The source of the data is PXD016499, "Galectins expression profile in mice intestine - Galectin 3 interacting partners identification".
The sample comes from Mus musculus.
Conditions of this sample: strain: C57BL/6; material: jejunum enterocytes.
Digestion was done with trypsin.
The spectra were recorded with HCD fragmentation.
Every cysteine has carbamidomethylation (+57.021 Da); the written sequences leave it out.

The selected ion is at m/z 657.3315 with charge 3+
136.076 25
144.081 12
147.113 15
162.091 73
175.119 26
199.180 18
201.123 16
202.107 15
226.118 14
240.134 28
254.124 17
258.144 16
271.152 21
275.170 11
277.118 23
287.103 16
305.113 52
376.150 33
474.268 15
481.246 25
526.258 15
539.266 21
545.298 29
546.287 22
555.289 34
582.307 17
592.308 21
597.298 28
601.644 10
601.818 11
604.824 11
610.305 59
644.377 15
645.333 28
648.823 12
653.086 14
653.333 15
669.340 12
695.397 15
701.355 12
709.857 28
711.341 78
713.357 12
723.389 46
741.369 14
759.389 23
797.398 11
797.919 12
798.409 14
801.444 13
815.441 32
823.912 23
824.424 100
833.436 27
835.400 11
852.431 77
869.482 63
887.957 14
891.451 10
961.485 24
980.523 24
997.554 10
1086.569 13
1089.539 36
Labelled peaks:
y1 +K 147.113
y2 +Q 275.170
y4 +AQ 474.268
y5 +A 545.298
y6 +V 644.377
y8 +PQ 869.482
y9 +Q 997.554
y13^2 741.369
y14^2 +L 797.919
y15^2 +A 833.436
b2 +(+42.01)-FD 305.113
b3 +A 376.150
b12^2 713.357
y2-NH3 258.144
y9-NH3 980.523
y15-CH4SO^2 801.444
y15-H2O^2 824.424
b2-H2O 287.103
a1 162.091
a2 277.118
Top hit: (+42.01)-FDALTM(+15.99)HVQPQVAAQQK (likely) / (+42.01)-FDALTMH(+15.99)VQPQVAAQQK (unlikely)
Localization is not certain.
Precursor neutral mass: 1968.973 Da